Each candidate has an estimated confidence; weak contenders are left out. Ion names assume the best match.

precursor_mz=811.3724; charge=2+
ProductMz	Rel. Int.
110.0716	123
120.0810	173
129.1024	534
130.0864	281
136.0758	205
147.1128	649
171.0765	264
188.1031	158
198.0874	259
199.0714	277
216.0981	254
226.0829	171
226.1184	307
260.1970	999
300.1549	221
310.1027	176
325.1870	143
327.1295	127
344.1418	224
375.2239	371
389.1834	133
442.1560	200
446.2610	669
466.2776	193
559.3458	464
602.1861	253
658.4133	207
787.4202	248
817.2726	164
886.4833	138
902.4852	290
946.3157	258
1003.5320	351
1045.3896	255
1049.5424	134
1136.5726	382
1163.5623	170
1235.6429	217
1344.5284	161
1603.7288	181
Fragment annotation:
- y1, 147.11
- y2, 260.20
- y3, 375.22
- y4, 446.26
- y5, 559.35
- y6, 658.41
- y8, 902.49
- y9, 1003.53
- y10, 1163.56
- b2, 216.10
- y1-H2O, 129.10
- y1-NH3, 130.09
- b2-H2O, 198.09
- b2-NH3, 199.07
- b3-H2O, 327.13
- b4-NH3, 442.16
- b5-NH3, 602.19
- b7-H2O, 817.27
- b8-H2O, 946.32
- b9-H2O, 1045.39
- b12-H2O, 1344.53
- a2, 188.10
- int. IAD, 300.15
Shortlist:
1. QSENC[+57.0215]TDEVIADLK 0.99
PTMs: carbamidomethylation on C5
Cleavages seen: 10 of 13
Observed mass: 1620.730 Da
Order not fixed by the main ion series: Q1-S2, E3-N4, D7-E8

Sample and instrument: Organisms in this study: Spodoptera frugiperda and Trichoplusia ni. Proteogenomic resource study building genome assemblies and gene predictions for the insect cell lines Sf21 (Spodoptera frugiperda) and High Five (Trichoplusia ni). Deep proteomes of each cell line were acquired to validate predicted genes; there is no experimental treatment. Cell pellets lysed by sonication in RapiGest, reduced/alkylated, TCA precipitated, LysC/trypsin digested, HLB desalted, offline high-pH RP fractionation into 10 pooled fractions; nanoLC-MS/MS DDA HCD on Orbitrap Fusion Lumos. Conditions of this sample: strain: Sf21; material: cells; extract: tryptic peptides, high pH reversed-phase prefractionated; method: MaxQuant Andromeda peak list, HCD FTMS. Digestion of the proteins employed trypsin. Fragment peaks have been charge-reduced to 1+ wherever their charge could be determined.